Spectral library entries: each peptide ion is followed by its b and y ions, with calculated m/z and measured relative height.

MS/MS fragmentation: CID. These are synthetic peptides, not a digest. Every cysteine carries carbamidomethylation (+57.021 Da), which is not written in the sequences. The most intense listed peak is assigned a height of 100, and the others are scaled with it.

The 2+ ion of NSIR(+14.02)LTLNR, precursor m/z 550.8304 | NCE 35
```text
175.119 <32> <y1>
202.082 <9> <b2>
243.145 <2> <b4²⁺>
252.150 <1> <y4²⁺>
289.162 <8> <y2>
299.687 <2> <b5²⁺>
315.166 <24> <b3>
350.211 <3> <b6²⁺>
393.751 <5> <y6²⁺>
402.246 <14> <y3>
406.753 <2> <b7²⁺>
450.293 <14> <y7²⁺>
463.775 <2> <b8²⁺>
485.283 <44> <b4>
493.809 <21> <y8²⁺>
503.294 <51> <y4>
598.367 <24> <b5>
616.378 <100> <y5>
699.415 <19> <b6>
812.499 <45> <b7>
899.578 <2> <y7>
926.542 <93> <b8>
```

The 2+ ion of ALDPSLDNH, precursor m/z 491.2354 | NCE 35
```text
185.128 <27> <b2>
270.120 <3> <y2>
300.155 <57> <b3>
341.661 <18> <y6²⁺>
385.147 <5> <y3>
397.208 <3> <b4>
399.175 <57> <y7²⁺>
455.717 <4> <y8²⁺>
484.240 <2> <b5>
498.231 <1> <y4>
585.263 <4> <y5>
597.324 <4> <b6>
682.315 <100> <y6>
712.351 <2> <b7>
797.342 <62> <y7>
```

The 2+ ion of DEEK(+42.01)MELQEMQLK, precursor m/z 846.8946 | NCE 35
```text
245.077 <2> <b2>
260.197 <12> <y2>
374.119 <14> <b3>
388.255 <37> <y3>
388.702 <8> <y6²⁺>
445.244 <3> <y7²⁺>
459.200 <5> <b7²⁺>
509.766 <2> <y8²⁺>
519.296 <39> <y4>
523.229 <5> <b8²⁺>
544.225 <43> <b4>
587.750 <6> <b9²⁺>
648.339 <63> <y5>
653.271 <1> <b10²⁺>
660.339 <27> <y10²⁺>
675.265 <50> <b5>
717.300 <4> <b11²⁺>
724.860 <41> <y11²⁺>
773.842 <31> <b12²⁺>
776.397 <72> <y6>
789.381 <20> <y12²⁺>
804.308 <75> <b6>
889.481 <73> <y7>
917.392 <62> <b7>
1018.524 <100> <y8>
1045.451 <34> <b8>
1149.564 <99> <y9>
1174.493 <43> <b9>
1305.534 <53> <b10>
1319.670 <16> <y10>
1433.592 <49> <b11>
1448.712 <3> <y11>
1546.676 <45> <b12>
```

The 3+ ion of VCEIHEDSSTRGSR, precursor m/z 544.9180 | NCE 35
```text
260.106 <7> <b2>
375.696 <39> <y7²⁺>
389.149 <10> <b3>
433.210 <6> <y8²⁺>
497.731 <17> <y9²⁺>
502.233 <4> <b4>
529.216 <1> <b9²⁺>
566.260 <33> <y10²⁺>
622.803 <23> <y11²⁺>
639.292 <3> <b5>
687.324 <100> <y12²⁺>
750.385 <4> <y7>
767.339 <31> <y13²⁺>
768.334 <6> <b6>
883.361 <13> <b7>
```

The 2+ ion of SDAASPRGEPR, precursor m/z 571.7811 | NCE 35
```text
175.119 <4> <y1>
272.172 <73> <y2>
274.103 <2> <b3>
458.236 <2> <y4>
470.752 <77> <y9²⁺>
742.348 <1> <b8>
871.390 <100> <b9>
```

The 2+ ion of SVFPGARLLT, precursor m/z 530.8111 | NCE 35
```text
187.108 <8> <b2>
233.150 <1> <y2>
334.176 <25> <b3>
364.227 <36> <y7²⁺>
414.740 <1> <b8²⁺>
431.229 <3> <b4>
437.761 <100> <y8²⁺>
471.282 <49> <b9²⁺>
487.295 <3> <y9²⁺>
502.335 <6> <y4>
559.287 <1> <b6>
630.393 <3> <y6>
715.389 <1> <b7>
727.446 <60> <y7>
828.473 <3> <b8>
874.515 <12> <y8>
941.557 <6> <b9>
```

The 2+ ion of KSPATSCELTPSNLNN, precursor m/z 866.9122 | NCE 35
```text
360.188 <2> <y3>
384.224 <2> <b4>
474.231 <4> <y4>
485.272 <3> <b5>
487.734 <1> <b9²⁺>
538.258 <1> <b10²⁺>
561.263 <2> <y5>
572.304 <2> <b6>
586.784 <3> <b11²⁺>
630.300 <1> <b12²⁺>
658.315 <75> <y6>
687.322 <3> <b13²⁺>
732.334 <4> <b7>
743.864 <9> <b14²⁺>
759.363 <24> <y7>
800.885 <25> <b15²⁺>
974.461 <30> <b9>
1001.490 <2> <y9>
1075.509 <100> <b10>
1161.521 <2> <y10>
1172.562 <2> <b11>
1248.552 <3> <y11>
1259.594 <4> <b12>
1349.600 <3> <y12>
1373.637 <5> <b13>
1486.721 <5> <b14>
1517.690 <4> <y14>
```

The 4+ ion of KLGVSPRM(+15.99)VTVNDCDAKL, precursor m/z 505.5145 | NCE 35
```text
242.186 <1> <b2>
243.158 <2> <b5²⁺>
260.197 <6> <y2>
295.837 <1> <b8³⁺>
303.649 <8> <y5²⁺>
328.860 <3> <b9³⁺>
331.234 <10> <y3>
361.163 <11> <y6²⁺>
362.543 <19> <b10³⁺>
369.735 <2> <b7²⁺>
395.566 <3> <b11³⁺>
398.276 <2> <b4>
418.184 <44> <y7²⁺>
433.580 <12> <b12³⁺>
443.252 <3> <b8²⁺>
446.261 <28> <y4>
467.719 <11> <y8²⁺>
471.922 <50> <b13³⁺>
479.899 <2> <y12³⁺>
485.308 <8> <b5>
492.787 <19> <b9²⁺>
512.250 <1> <y13³⁺>
518.242 <2> <y9²⁺>
525.266 <10> <b14³⁺>
541.261 <2> <y14³⁺>
543.310 <47> <b10²⁺>
563.608 <11> <b15³⁺>
567.777 <5> <y10²⁺>
574.283 <1> <y15³⁺>
582.361 <6> <b6>
587.287 <16> <b16³⁺>
592.845 <57> <b11²⁺>
593.291 <61> <y16³⁺>
606.292 <19> <y5>
629.985 <100> <b17³⁺>
641.294 <6> <y11²⁺>
649.866 <17> <b12²⁺>
707.380 <19> <b13²⁺>
721.319 <18> <y6>
787.395 <2> <b14²⁺>
835.361 <16> <y7>
844.908 <5> <b15²⁺>
880.427 <31> <b16²⁺>
934.430 <1> <y8>
```

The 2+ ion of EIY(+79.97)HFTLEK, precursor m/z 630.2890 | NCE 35
```text
243.134 <4> <b2>
276.155 <27> <y2>
385.649 <1> <b5²⁺>
387.711 <2> <y6²⁺>
389.239 <35> <y3>
486.164 <4> <b3>
490.287 <48> <y4>
509.226 <100> <y7²⁺>
557.236 <3> <b8²⁺>
565.768 <27> <y8²⁺>
623.223 <10> <b4>
637.356 <32> <y5>
770.291 <8> <b5>
774.414 <42> <y6>
871.339 <10> <b6>
984.423 <12> <b7>
1017.444 <45> <y7>
1113.465 <40> <b8>
```

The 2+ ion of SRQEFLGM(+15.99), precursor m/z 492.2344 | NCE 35
```text
166.053 <17> <y1>
223.075 <56> <y2>
244.140 <4> <b2>
336.159 <39> <y3>
372.199 <3> <b3>
409.711 <2> <b7²⁺>
448.718 <3> <y7²⁺>
483.227 <52> <y4>
501.242 <18> <b4>
612.270 <3> <y5>
648.310 <38> <b5>
740.328 <8> <y6>
761.394 <100> <b6>
818.416 <34> <b7>
```